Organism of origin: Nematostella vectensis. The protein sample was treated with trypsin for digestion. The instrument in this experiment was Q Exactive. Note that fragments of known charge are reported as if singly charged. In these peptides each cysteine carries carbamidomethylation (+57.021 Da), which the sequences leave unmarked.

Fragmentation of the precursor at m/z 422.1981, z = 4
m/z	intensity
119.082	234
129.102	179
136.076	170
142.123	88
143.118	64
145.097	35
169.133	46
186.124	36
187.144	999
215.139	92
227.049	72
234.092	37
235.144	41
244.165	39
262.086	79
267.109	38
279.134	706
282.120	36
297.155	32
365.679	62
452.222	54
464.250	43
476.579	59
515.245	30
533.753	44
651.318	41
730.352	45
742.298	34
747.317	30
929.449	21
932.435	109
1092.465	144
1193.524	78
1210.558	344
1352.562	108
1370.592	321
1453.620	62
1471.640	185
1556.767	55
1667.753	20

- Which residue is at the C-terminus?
  Y = tyrosine.

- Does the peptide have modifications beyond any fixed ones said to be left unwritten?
  No, none.

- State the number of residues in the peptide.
  The peptide has 15 residues.

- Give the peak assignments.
  y2 +PY: 279.134
y4 +GK: 464.250
y6 +HE: 730.352
y6 2+: 365.679
y8 +AQ: 929.449
y9 2+ +H: 533.753
y11 +GS: 1210.558
y12 +C: 1370.592
y13 +T: 1471.640
b2 +TL: 215.139
y11-NH3: 1193.524
y13-H2O: 1453.620
a2: 187.144
int. GK: 186.124
int. TC-CO: 234.092
int. TC: 262.086
int. HE: 267.109
int. GSH: 282.120
int. HEGK: 452.222
Y immonium: 136.076

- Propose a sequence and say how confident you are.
  TLTCGSHAQHEGKPY
Confidence in the match: 99%
Lower-ranked matches: none